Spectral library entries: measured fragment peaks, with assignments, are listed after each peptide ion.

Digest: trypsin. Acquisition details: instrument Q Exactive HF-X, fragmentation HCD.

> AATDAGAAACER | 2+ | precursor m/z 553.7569
110.07 0.020
115.09 0.246 [a2]
129.07 0.036 [internal AG]
129.10 0.047
143.08 0.360 [b2]
155.08 0.025 [internal AT-18]
159.08 0.046 [internal DA-28]
171.08 0.035
173.09 0.050 [internal AT]
175.12 0.117 [y1]
187.07 0.037 [internal DA]
189.09 0.075 [internal TD-28]
198.13 0.031
199.07 0.048 [internal TD-18]
199.11 0.072
200.11 0.037 [internal AGA]
214.12 0.020 [internal AAA]
217.08 0.250 [internal TD]
226.12 0.043 [b3-18]
244.13 0.108 [b3]
258.11 0.037
269.13 0.021
270.11 0.112 [internal ATD-18]
271.14 0.024 [internal AGAA]
287.14 0.023 [y2-17]
288.12 0.129 [internal ATD]
304.17 0.020 [y2]
307.15 0.039
313.15 0.028
314.14 0.024
315.13 0.037 [internal DAGA]
323.14 0.020
327.13 0.033
329.15 0.027
341.15 0.107 [b4-18]
359.16 0.138 [b4]
384.19 0.041
385.18 0.035
386.18 0.031
398.17 0.061
402.21 0.039 [a5]
407.18 0.085 [y3]
412.19 0.075 [b5-18]
416.19 0.036
430.20 0.047 [b5]
444.73 0.022
469.21 0.057 [b6-18]
473.71 0.079 [y10-18^2]
478.21 0.231 [y4]
487.22 0.031 [b6]
509.23 0.073 [y11-18^2]
523.23 0.028
540.25 0.042 [b7-18]
544.75 0.074 [prec-18^2]
549.25 0.417 [y5]
558.26 0.022 [b7]
620.29 0.236 [y6]
660.29 0.022 [y7-17]
677.31 1.000 [y7]
723.42 0.038
748.20 0.020
748.35 0.567 [y8]
863.38 0.374 [y9]
964.43 0.186 [y10]
Assignment confidence: 99%

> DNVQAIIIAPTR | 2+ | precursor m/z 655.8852
101.07 0.120 [imm(Q)]
102.06 0.100
110.07 0.374
120.08 0.315
129.10 0.372
133.05 0.153
136.08 0.255
140.07 0.189
147.11 0.174
157.10 0.098
157.14 0.218
168.07 0.149
173.13 0.115
175.12 0.260 [y1]
185.09 0.148
185.13 0.180
185.17 0.213
187.11 0.337
187.15 0.122
201.13 0.106
203.11 0.872
213.16 0.271
228.14 0.156
230.08 0.828 [b2]
231.10 1.000
242.15 0.221
243.11 0.231
249.16 0.219
284.13 0.112
288.21 0.105
300.95 0.115
302.14 0.678
309.19 0.197
329.15 0.211 [b3]
350.23 0.132
356.20 0.153 [y3-17]
373.23 0.210 [y3]
444.26 0.338 [y4]
511.23 0.106 [b5-17]
515.34 0.356
528.25 0.239 [b5]
557.35 0.361 [y5]
623.33 0.112 [b6-18]
624.31 0.118 [b6-17]
641.34 0.102 [b6]
670.43 0.595 [y6]
674.37 0.660
733.90 0.108
742.90 0.240
758.43 0.136
783.52 0.422 [y7]
799.45 0.164
848.98 0.321
854.56 0.492 [y8]
886.49 0.520
905.52 0.234
916.50 0.121
920.50 0.130
982.62 0.327 [y9]
985.55 0.193
987.54 0.164
1005.55 0.107
1026.58 0.132
1347.73 0.361
Assignment confidence: 99%